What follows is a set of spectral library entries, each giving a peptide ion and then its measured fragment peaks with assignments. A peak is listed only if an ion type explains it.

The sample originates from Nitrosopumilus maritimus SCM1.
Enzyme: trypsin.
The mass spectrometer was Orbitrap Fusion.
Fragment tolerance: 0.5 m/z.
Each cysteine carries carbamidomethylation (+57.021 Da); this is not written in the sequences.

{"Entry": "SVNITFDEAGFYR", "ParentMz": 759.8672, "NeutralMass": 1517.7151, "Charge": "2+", "productMz": [136.07, 159.11, 175.14, 187.11, 301.20, 396.22, 742.37, 750.72, 857.46, 1004.51, 1005.47, 1105.56, 1106.56, 1163.68, 1218.63, 1219.63, 1332.60], "RelativeIntensity": [24.2, 38.9, 19.8, 22.0, 40.0, 17.0, 18.8, 19.2, 29.1, 54.6, 29.4, 100.0, 49.3, 23.5, 19.5, 14.2, 14.4], "ion": ["Imm-Y", "a2", "y1", "b2", "b3", "b4-H2O", "y6", "p-H2O²⁺", "y7", "y8", "y8+i", "y9", "y9+i", "b11-H2O", "y10", "y10+i", "y11"]}
Confidence in the match: high, 99%

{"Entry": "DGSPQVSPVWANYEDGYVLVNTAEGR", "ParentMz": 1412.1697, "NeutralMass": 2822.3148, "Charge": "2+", "productMz": [175.12, 485.21, 566.32, 584.30, 647.37, 653.25, 671.21, 850.49, 859.41, 860.44, 867.45, 958.64, 1019.55, 1121.59, 1178.65, 1220.63, 1282.48, 1293.64, 1294.63, 1422.78, 1770.91], "RelativeIntensity": [25.8, 18.3, 23.6, 36.9, 100.0, 24.0, 34.1, 23.4, 66.3, 25.1, 32.9, 37.1, 19.2, 19.2, 32.4, 24.6, 42.8, 34.2, 22.7, 26.7, 32.1], "ion": ["y1", "b5", "b6-H2O", "b6", "y6", "b7-H2O", "b7", "b9-NH3 or y15²⁺", "y8", "y8+i", "b9", "y9", "y18-H2O²⁺", "y10", "y11", "b12-H2O", "y23²⁺", "y12", "y12+i", "y13", "y16"]}
Confidence in the match: high, 99%

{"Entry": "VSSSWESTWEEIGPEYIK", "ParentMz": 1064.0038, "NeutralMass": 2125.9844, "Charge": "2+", "productMz": [147.14, 159.11, 187.09, 256.15, 260.20, 274.14, 343.20, 423.28, 519.30, 529.29, 547.31, 649.45, 650.38, 658.35, 676.37, 706.44, 707.41, 819.55, 820.48, 846.47, 930.53, 948.57, 949.62, 1014.52, 1032.47, 1077.60, 1263.70, 1264.69, 1364.77, 1365.75, 1451.74, 1452.75, 1562.79, 1580.85, 1581.82, 1766.97], "RelativeIntensity": [6.3, 15.4, 9.0, 8.7, 11.2, 9.3, 15.1, 11.9, 8.6, 9.7, 6.6, 30.0, 7.5, 10.9, 8.5, 100.0, 21.5, 34.1, 9.2, 7.3, 7.3, 38.1, 9.5, 6.4, 10.2, 43.2, 53.4, 26.4, 38.8, 16.5, 74.8, 39.2, 8.4, 41.2, 24.5, 8.6], "ion": ["y1", "Imm-W", "b2", "b3-H2O", "y2", "b3", "b4-H2O", "y3", "a5", "b5-H2O", "b5", "y5", "y5+i", "b6-H2O", "b6", "y6", "y6+i", "y7", "y7+i", "b8-H2O", "y8-H2O", "y8", "y8+i", "y17²⁺", "b9-H2O", "y9", "y10", "y10+i", "y11", "y11+i", "y12", "y12+i", "y13-H2O", "y13", "y13+i", "y14"]}
Confidence in the match: high, 99%

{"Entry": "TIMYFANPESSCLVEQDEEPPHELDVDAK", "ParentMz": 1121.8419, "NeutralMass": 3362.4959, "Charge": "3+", "productMz": [187.17, 215.14, 218.16, 346.24, 432.25, 481.33, 509.25, 560.80, 656.37, 709.37, 926.44, 1062.10, 1105.54, 1149.13, 1213.60, 1262.07, 1319.13, 1354.60, 1428.12, 1493.75, 1509.67, 1575.07], "RelativeIntensity": [41.9, 57.0, 12.8, 31.8, 12.3, 11.6, 15.5, 21.5, 16.3, 25.1, 17.3, 13.4, 13.7, 17.4, 11.9, 100.0, 16.6, 25.1, 21.0, 13.3, 14.2, 12.1], "ion": ["a2", "b2", "y2", "b3", "y4", "a4", "b4", "y10²⁺", "b5", "b6-H2O", "y8", "y18²⁺", "y19²⁺", "y20²⁺", "y21²⁺ or a11", "y22²⁺", "y23²⁺", "y24²⁺", "y25²⁺", "y13", "y26²⁺", "y27²⁺"]}
Confidence in the match: high, 99%

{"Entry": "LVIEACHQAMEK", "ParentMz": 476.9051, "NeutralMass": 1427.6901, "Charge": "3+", "productMz": [129.15, 147.16, 185.19, 213.24, 258.16, 276.24, 389.26, 452.28, 487.74, 552.24, 568.38, 606.34, 608.84, 743.40, 903.46, 974.51, 975.45, 1103.53, 1104.53], "RelativeIntensity": [42.5, 40.9, 100.0, 31.0, 25.0, 33.2, 11.6, 13.3, 18.7, 17.9, 23.2, 19.3, 36.8, 20.2, 13.3, 28.9, 18.7, 14.1, 11.9], "ion": ["y1-H2O", "y1", "a2", "b2", "y2-H2O", "y2", "y3-H2O", "y7²⁺", "y8²⁺", "y9²⁺", "b10-H2O²⁺", "y5", "y10²⁺", "y6", "y7", "y8", "y8+i", "y9", "y9+i"]}
Confidence in the match: high, 99%